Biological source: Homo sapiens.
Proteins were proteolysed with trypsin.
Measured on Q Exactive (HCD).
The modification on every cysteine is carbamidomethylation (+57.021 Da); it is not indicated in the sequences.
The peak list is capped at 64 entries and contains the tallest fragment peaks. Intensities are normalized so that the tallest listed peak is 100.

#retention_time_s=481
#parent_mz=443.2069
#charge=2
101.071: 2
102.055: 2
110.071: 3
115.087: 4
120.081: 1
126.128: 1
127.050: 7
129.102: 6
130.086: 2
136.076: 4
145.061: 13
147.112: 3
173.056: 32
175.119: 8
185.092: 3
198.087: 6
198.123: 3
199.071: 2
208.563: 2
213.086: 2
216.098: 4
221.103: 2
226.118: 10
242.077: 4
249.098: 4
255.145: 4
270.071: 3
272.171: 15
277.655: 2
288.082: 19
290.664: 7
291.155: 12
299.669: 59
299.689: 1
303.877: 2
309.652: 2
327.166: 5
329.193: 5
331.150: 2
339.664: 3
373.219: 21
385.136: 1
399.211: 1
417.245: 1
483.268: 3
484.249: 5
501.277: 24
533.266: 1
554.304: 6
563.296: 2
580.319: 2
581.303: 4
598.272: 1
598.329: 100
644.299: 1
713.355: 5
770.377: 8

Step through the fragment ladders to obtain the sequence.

The precursor ion (m/z 443.2069, charge 2+) has a neutral mass of 884.399 Da.

y series | from C-terminus | start H2O + H+ (19.018):
y1 175.119: +156.101 = R
y2 272.171: +97.052 = P
y3 373.219: +101.048 = T
y4 501.277: +128.058 = Q
y5 598.329: +97.052 = P
y6 713.355: +115.026 = D
y7 770.377: +57.022 = G
MH+ - last y ion: 115.03 = perhaps D

Series: b; read from: N-terminus; start: a proton (1.007):
b2 173.056: +172.049 = a gap, perhaps D + G
b3 288.082: +115.026 = D
b4 385.136: +97.054 = P

Reading, N- to C-terminus: {115.03}GDPQTPR (unresolved stretches are given as masses).

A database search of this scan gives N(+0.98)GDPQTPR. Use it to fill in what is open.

The gap of 115.03 is N(+0.98), calculated 115.027.
The peptide's calculated mass is 884.399 Da.

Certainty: almost certain, 99%
Matched peaks: y1 175.119, y2 272.171, y3 373.219, y4 501.277, y5 598.329, y5 2+ 299.669, y6 713.355, y7 770.377, b2 173.056, b3 288.082, b4 385.136, y2-NH3 255.145, y4-H2O 483.268, y4-NH3 484.249, y5-H2O 580.319, y5-NH3 581.303, y5-H2O 2+ 290.664, y5-NH3 2+ 291.155, b3-H2O 270.071, a2 145.061, int(DP-CO) 185.092, int(PQ-CO) 198.123, int(DP) 213.086, int(PQ) 226.118, int(PQT) 327.166, imm Q 101.071